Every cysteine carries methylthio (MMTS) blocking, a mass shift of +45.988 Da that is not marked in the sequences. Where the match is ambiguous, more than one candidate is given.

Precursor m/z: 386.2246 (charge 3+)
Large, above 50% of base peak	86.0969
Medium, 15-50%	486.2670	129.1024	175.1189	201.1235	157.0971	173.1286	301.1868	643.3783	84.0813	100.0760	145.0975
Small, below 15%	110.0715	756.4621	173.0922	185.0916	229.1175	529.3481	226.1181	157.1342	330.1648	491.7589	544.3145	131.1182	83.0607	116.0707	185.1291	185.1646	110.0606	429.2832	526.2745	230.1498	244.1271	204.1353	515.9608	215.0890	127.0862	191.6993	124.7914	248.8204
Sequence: ATDLIVDKPGK (firm, 99%)
PTMs: none
Calculated monoisotopic mass: 1155.6499 Da
Protein's organism: Diaphorina citri
Neutral mass: 1155.652 Da
Order not shown by the fragments: A1-T2, D3-L4, G10-K11
Explained peaks: 84.0813 immonium K-NH3; 86.0969 immonium L/I; 129.1024 y1-H2O; 145.0975 a2; 173.0922 b2; 204.1353 y2; 301.1868 y3; 330.1648 internal-TDL; 429.2832 y4; 544.3145 y5; 643.3783 y6; 756.4621 y7

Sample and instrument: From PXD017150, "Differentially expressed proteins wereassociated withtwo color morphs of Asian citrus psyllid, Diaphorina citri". Species of origin: Diaphorina citri. Proteolysis: trypsin. The data come from Q Exactive.